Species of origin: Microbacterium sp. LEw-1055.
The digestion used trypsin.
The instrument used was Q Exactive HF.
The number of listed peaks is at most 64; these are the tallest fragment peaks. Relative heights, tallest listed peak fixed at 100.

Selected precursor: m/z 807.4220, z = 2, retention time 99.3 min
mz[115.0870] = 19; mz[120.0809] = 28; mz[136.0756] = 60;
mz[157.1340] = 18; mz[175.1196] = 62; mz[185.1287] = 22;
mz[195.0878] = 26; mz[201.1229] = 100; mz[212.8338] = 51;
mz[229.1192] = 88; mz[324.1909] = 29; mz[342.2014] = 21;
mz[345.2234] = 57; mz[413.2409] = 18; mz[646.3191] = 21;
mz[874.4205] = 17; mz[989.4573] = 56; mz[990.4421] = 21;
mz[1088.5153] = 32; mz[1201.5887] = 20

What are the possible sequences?
EVLALVDIDEGDLGR (confidence 0.99)

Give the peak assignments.
175.1196 y1; 345.2234 y3; 646.3191 y6; 874.4205 y8; 989.4573 y9; 1088.5153 y10; 1201.5887 y11; 229.1192 b2; 342.2014 b3; 413.2409 b4; 324.1909 b3-H2O; 201.1229 a2; 157.1340 internal LA-CO; 185.1287 internal LA